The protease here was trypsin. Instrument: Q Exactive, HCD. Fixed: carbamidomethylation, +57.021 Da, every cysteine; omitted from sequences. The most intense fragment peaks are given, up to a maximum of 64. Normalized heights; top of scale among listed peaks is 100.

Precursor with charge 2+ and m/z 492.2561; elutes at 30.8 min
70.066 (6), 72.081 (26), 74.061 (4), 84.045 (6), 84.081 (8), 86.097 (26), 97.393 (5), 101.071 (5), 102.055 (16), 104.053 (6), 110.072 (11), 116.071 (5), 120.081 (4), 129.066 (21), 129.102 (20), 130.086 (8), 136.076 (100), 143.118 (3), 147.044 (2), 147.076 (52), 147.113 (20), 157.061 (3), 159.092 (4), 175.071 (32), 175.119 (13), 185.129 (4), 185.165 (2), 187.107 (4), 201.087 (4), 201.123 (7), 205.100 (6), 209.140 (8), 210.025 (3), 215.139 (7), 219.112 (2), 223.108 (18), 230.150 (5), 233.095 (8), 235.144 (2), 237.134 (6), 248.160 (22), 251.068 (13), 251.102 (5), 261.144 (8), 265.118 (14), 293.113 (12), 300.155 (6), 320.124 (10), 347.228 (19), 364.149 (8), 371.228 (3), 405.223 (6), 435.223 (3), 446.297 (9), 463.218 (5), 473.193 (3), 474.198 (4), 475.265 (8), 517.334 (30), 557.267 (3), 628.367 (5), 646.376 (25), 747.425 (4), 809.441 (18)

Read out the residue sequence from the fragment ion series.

With m/z 492.2561 and charge 2+, the precursor has a neutral mass of 982.498 Da.

y ions, from the C-terminus, starting at water plus a proton (19.018):
y1 147.113: +128.095 = K
y2 248.160: +101.047 = T
y3 347.228: +99.068 = V
y4 446.297: +99.069 = V
y5 517.334: +71.037 = A
y6 646.376: +129.042 = E
y7 809.441: +163.065 = Y
Spacing between the final y ion and MH+: 174.06 = a gap consistent with S + S

What the steps support is [174.06 Da]YEAVVTK; they leave the rest open.

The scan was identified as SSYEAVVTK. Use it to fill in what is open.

174.06: SS, 174.064 by calculation
Its calculated mass is 982.497 Da, and the precursor gives 982.498.

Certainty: confident
Explained peaks: immonium Y = 136.08; a2 = 147.08; b2 = 175.07; y5 = 517.33; immonium V = 72.08; y6 = 646.38; y2 = 248.16; y1-H2O = 129.10; y1 = 147.11; y3 = 347.23; y7 = 809.44; internal SY-CO = 223.11; immonium E = 102.06; internal YE-CO = 265.12; internal YE = 293.11; b3-H2O = 320.12; y4 = 446.30; internal YEA = 364.15; y1-NH3 = 130.09; immonium K-NH3 = 84.08; internal VT = 201.12; y4-NH3++ = 215.14; y7++ = 405.22; internal EAV = 300.16; immonium E-H2O = 84.05; y6-H2O = 628.37; internal YEAV = 463.22; y2-H2O = 230.15; internal SY = 251.10; immonium T = 74.06; internal EA = 201.09; b2-H2O = 157.06; internal AVVT = 371.23